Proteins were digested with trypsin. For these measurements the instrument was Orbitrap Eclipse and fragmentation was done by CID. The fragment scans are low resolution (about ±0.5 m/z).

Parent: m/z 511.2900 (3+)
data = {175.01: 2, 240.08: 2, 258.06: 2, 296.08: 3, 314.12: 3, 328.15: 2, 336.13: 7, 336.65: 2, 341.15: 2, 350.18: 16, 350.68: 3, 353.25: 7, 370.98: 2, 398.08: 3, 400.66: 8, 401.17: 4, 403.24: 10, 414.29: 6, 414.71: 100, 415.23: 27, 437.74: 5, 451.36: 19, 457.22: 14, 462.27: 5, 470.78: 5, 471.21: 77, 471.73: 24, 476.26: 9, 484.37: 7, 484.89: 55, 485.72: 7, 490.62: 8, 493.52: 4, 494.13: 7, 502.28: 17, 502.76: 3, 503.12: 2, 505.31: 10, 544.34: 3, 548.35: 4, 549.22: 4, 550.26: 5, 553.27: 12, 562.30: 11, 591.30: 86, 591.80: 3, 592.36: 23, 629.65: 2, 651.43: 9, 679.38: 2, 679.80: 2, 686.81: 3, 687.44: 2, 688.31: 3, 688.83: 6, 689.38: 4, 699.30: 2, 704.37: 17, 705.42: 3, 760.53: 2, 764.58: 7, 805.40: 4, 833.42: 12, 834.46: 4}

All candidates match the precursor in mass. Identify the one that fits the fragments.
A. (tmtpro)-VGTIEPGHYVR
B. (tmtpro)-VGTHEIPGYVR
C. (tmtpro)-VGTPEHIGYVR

Option B. The b and y ions that match come to 7 for A, 16 for B and 8 for C.

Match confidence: 99%
Fragment ions: 414.71 b5++; 591.30 y5; 471.21 b6++; 704.37 y6; 350.18 b4++; 833.42 y7; 562.30 b3; 505.31 p-H2O+++; 476.26 y4-H2O; 834.46 y7 13C; 548.35 b8++; 705.42 y6 13C; 544.34 b3-H2O